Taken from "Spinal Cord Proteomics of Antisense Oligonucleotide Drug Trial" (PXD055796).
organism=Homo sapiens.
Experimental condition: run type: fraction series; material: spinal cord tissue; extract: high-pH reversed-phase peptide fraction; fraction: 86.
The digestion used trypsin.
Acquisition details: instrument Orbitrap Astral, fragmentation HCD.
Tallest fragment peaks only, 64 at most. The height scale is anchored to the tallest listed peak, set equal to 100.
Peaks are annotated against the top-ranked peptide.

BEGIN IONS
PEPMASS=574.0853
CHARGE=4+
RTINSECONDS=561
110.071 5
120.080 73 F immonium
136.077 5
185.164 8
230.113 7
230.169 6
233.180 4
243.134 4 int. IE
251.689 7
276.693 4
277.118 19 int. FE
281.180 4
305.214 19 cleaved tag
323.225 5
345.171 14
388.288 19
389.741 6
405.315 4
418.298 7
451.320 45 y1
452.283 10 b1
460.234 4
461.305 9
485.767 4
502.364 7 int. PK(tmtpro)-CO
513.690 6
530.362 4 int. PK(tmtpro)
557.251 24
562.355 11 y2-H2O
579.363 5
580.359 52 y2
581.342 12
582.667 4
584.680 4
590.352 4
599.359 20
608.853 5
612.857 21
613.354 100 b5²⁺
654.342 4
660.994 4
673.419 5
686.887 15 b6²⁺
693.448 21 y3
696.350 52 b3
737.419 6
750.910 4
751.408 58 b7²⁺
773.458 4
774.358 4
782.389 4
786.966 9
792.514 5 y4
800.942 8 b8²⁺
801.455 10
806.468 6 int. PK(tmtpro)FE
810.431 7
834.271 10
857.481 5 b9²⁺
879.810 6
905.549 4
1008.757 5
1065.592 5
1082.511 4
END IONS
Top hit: (tmtpro)-FEDPK(tmtpro)FEVIEK(tmtpro)
Match confidence: very high
Modified residues: a TMTpro tag on the N-terminus, a TMTpro tag on K5 and a TMTpro tag on K11
Elemental formula: C89[13C]21H172N16[15N]6O29
Calculated monoisotopic mass: 2292.3187 Da
Precursor mass error: -2.9 ppm
Explained intensity: 61%
Source protein: ATP synthase peripheral stalk subunit F6, mitochondrial (ATP5PF, P18859)